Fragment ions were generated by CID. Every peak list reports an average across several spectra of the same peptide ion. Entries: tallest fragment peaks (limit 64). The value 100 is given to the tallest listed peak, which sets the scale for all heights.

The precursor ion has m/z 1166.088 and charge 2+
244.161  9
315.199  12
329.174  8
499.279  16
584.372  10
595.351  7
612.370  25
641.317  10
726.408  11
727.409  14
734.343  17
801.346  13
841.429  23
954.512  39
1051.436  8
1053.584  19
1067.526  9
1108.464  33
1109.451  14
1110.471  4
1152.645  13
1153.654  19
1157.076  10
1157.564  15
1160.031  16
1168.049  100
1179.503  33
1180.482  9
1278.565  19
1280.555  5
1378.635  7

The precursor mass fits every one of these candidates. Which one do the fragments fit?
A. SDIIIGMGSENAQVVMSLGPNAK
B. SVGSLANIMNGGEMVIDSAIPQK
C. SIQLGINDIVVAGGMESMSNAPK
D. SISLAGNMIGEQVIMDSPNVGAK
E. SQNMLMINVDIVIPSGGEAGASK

Answer C: SIQLGINDIVVAGGMESMSNAPK. In terms of matched b and y ions, the counts are 0 for A, 0 for B, 15 for C, 0 for D and 0 for E.

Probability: 99%
Peak assignments: y2 at 244.161; y3 at 315.199; b3 at 329.174; b5 at 499.279; a6 at 584.372; b6-NH3 at 595.351; b6 at 612.370; b7 at 726.408; y7 at 734.343; b8 at 841.429; b9 at 954.512; y10 at 1051.436; b10 at 1053.584; y11 at 1108.464; y11 isotope at 1109.451; y11 2nd isotope at 1110.471; b11 at 1152.645; parent-H2O^2+ at 1157.076; parent-NH3^2+ at 1157.564; y12 at 1179.503; y13 at 1278.565